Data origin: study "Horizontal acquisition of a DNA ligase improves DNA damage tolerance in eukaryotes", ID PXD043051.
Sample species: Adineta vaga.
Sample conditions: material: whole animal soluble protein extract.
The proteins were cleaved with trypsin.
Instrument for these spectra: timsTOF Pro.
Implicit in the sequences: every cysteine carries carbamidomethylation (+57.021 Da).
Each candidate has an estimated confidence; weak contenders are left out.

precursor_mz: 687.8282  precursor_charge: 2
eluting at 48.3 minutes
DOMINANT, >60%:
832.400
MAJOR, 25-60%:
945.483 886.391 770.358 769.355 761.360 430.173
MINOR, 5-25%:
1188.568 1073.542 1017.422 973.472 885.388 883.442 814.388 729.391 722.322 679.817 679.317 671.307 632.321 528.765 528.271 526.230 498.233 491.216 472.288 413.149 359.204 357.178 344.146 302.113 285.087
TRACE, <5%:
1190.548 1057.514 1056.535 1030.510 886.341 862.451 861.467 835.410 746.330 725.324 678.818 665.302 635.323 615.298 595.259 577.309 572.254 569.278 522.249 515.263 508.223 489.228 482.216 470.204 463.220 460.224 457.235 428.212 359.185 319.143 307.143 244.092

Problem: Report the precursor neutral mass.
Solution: 1373.642 Da, obtained as 2 × (m/z − 1.00728).

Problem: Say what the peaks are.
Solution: 244.09: int(DQ), 302.11: b2, 357.18: int(DQI), 359.20: y3, 413.15: b3-NH3, 428.21: int(DQIA), 430.17: b3, 472.29: y4, 526.23: b4-NH3, 528.27: y9-H2O^2, 528.77: y9-NH3^2, 615.30: y5-NH3, 632.32: y5, 678.82: precursor-H2O^2, 679.32: precursor-NH3^2, 679.82: precursor-NH3^2 isotope, 725.32: b6-H2O, 761.36: y6, 814.39: y7-H2O, 832.40: y7, 886.34: b7-NH3, 945.48: y8, 1073.54: y9, 1188.57: y10

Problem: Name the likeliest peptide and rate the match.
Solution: WDQIAECLPSR
Confidence in the match: confident, 99%
Could also be: none

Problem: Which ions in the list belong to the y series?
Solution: y3, y4, y5, y6, y7, y8, y9 and y10.

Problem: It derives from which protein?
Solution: DnaJ homolog subfamily C member 2 (XAT740_LOCUS30618, A0A815G6W8, Adineta ricciae), residues 949 to 959.

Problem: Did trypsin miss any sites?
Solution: No missed sites.